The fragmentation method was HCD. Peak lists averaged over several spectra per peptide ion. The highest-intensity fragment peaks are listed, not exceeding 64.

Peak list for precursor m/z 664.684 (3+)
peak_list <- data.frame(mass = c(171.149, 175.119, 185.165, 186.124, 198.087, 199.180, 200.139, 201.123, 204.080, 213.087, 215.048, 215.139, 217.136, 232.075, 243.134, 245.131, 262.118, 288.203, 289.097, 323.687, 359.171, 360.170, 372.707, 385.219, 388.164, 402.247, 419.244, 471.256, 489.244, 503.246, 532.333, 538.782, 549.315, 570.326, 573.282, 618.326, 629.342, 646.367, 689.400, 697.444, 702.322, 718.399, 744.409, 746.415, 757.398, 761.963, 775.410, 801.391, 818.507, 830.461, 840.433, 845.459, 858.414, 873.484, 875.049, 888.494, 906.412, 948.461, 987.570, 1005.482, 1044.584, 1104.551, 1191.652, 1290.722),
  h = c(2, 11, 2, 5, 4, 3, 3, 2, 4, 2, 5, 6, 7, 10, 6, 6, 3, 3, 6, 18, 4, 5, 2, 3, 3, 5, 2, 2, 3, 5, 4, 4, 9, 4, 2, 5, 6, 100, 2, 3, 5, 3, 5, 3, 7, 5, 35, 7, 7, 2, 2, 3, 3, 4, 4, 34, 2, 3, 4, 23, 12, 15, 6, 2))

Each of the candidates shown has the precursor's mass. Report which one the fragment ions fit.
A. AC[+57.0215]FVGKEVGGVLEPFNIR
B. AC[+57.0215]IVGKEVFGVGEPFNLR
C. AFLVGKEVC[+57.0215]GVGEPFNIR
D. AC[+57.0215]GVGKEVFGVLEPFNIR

Option D: AC[+57.0215]GVGKEVFGVLEPFNIR. Matching the b and y ions to the spectrum gives 15 for A, 10 for B, 7 for C and 22 for D.

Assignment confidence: very high
Fragment annotation: y1 175.119, GK internal 186.124, a2 204.080, LE-CO internal 215.139, PF-CO internal 217.136, b2 232.075, LE internal 243.134, PF internal 245.131, FN internal 262.118, y2 288.203, b3 289.097, y5^2+ 323.687, PFN internal 359.171, a4 360.170, y3-NH3 385.219, b4 388.164, y3 402.247, b10^2+ 503.246, y4 549.315, b6 573.282, y5-NH3 629.342, y5 646.367, b7 702.322, y6-H2O 757.398, y6 775.410, b8 801.391, y7 888.494, b9 948.461, y8 987.570, b10 1005.482, y9 1044.584, b11 1104.551, y10 1191.652, y11 1290.722